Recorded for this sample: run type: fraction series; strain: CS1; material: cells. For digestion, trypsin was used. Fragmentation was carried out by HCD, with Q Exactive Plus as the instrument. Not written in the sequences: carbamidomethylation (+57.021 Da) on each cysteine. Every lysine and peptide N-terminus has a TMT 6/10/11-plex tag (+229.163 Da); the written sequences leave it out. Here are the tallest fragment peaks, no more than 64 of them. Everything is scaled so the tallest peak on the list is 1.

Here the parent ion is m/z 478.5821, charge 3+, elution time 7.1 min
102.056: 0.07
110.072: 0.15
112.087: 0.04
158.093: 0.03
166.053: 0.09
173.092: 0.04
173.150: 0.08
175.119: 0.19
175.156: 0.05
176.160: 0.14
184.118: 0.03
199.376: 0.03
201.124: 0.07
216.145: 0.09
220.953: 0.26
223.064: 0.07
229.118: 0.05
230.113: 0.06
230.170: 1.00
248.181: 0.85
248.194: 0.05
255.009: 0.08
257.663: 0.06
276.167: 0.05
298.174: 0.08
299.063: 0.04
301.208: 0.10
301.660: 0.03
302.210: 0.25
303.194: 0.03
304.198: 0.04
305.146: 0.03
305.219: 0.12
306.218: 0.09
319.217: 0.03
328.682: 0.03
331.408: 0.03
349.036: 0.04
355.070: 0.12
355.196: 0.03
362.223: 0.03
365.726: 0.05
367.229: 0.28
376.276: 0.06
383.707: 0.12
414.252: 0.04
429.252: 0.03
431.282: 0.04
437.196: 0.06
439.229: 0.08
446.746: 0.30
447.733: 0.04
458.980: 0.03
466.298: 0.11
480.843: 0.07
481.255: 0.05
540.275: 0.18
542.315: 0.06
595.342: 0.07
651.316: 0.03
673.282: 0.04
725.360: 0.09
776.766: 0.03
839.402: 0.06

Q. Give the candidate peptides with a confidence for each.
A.
1. HVENGQTYTR | very strong

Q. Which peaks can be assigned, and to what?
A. 230.170 -> whole tag | 367.229 -> b1+ | 175.119 -> y1+ | 540.275 -> y4+ | 110.072 -> immonium H | 383.707 -> b5++ | 466.298 -> b2+ | 725.360 -> y6+ | 439.229 -> y3+ | 298.174 -> b3++ | 102.056 -> immonium E | 595.342 -> b3+ | 839.402 -> y7+ | 276.167 -> y2+ | 112.087 -> immonium R-NH3 | 447.733 -> b6++ | 651.316 -> y5-NH3+ | 355.196 -> b4++ | 184.118 -> b1++ | 158.093 -> y1-NH3+